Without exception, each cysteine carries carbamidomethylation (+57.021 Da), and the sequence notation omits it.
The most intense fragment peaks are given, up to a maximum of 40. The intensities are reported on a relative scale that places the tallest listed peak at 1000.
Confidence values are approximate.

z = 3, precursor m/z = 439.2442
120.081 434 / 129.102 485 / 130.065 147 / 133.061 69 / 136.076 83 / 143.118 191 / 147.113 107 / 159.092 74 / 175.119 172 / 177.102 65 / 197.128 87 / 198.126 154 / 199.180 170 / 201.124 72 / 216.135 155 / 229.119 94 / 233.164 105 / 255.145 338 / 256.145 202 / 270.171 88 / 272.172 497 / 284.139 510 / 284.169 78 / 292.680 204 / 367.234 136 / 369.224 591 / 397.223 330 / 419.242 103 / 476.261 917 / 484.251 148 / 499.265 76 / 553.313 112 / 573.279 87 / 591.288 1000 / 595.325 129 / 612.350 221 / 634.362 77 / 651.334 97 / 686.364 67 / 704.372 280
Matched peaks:
y5: 591.29
y4: 476.26
PW internal: 284.14
y2: 272.17
imm(F): 120.08
y2-NH3: 255.15
PWL internal: 397.22
y6: 704.37
b5: 612.35
PW-CO internal: 256.15
y1: 175.12
b2: 216.14
b2-H2O: 198.13
b5-NH3: 595.33
y3: 419.24
LD internal: 229.12
y5-H2O: 573.28
b4: 499.27
imm(W): 159.09
LD-CO internal: 201.12
y6-H2O: 686.36
Match: SKPWLLDGFPR
Confidence: 0.99
Calculated mass: 1314.7085 Da | Mass error: +1.8 ppm | Explained intensity: 66% | Bond coverage: 8 of 10 | Taxon: Psylliodes chrysocephalus | Precursor neutral mass: 1314.711 Da

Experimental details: The sample comes from Psylliodes chrysocephalus. Experimental condition: material: whole body, adult females (pool of 4). Proteolysis: trypsin. Acquisition: HCD on Q Exactive.